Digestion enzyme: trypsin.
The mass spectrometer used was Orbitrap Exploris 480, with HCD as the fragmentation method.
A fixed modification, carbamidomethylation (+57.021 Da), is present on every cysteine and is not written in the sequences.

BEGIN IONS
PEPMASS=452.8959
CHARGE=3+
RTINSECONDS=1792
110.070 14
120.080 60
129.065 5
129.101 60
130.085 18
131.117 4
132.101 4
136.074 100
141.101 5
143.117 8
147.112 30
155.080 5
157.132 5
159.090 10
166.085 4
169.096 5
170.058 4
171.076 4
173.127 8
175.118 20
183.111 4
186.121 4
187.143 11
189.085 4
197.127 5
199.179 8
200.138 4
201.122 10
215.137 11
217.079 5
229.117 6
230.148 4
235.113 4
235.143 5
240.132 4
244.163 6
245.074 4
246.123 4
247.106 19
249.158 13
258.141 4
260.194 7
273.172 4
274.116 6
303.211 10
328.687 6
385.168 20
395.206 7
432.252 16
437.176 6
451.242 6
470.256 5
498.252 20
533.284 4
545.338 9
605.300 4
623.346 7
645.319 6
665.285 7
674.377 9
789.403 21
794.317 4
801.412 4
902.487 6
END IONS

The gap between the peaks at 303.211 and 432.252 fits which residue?
Difference 129.041, in line with glutamate (E) (residue mass 129.043).

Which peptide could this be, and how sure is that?
1. QYYLDEIEKR: confident, 99%

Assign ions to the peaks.
136.074,imm(Y)
789.403,y6
175.118,y1
432.252,y3
303.211,y2
545.338,y4
674.377,y5
395.206,y6 2+
665.285,b5-H2O
328.687,y5-H2O 2+
437.176,b3-H2O
902.487,y7
274.116,b2-H2O
273.172,y4 2+

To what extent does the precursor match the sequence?
Computed m/z 452.8980, giving -4.6 ppm error.